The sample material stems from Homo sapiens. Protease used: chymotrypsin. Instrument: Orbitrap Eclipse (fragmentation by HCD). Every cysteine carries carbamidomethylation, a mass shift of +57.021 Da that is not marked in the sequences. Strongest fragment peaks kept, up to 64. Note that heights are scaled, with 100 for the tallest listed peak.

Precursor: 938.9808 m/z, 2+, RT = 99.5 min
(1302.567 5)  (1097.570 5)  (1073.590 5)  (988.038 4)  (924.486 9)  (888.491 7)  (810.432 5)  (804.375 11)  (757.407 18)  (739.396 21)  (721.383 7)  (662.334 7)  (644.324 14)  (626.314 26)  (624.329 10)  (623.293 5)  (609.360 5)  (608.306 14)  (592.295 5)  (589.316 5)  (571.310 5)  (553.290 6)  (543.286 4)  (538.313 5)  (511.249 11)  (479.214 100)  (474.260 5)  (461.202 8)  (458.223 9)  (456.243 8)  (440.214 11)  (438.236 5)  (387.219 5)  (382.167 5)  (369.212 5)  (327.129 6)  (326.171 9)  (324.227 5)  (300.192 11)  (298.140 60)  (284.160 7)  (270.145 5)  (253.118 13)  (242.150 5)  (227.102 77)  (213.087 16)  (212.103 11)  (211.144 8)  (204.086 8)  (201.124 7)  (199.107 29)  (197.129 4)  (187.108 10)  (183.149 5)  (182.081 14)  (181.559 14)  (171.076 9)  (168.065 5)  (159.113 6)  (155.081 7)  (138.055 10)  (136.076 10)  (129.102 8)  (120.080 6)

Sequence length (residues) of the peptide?
18 residues.

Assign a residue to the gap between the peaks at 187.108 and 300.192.
That is a gap of 113.084, so it matches leucine or isoleucine (L/I) (residue mass 113.084).

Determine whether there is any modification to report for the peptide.
No.

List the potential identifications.
SVLSSSTIIANPDIPEAY [99%]

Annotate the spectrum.
y1 at 182.081, y2 at 253.118, y3 at 382.167, y4 at 479.214, y5 at 592.295, y7 at 804.375, b2 at 187.108, b3 at 300.192, b4 at 387.219, b5 at 474.260, b7 at 662.334, b9 at 888.491, b11 at 1073.590, y4-H2O at 461.202, b4-H2O at 369.212, b5-H2O at 456.243, b6-H2O at 543.286, b7-H2O at 644.324, b8-H2O at 757.407, a2 at 159.113, internal-PEA at 298.140, internal-PDI at 326.171, internal-NPD at 327.129, internal-NPDI at 440.214, imm Y at 136.076

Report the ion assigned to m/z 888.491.
You are looking at b9 at m/z 888.491, which corresponds to the first 9 residues (SVLSSSTII), charge 1+.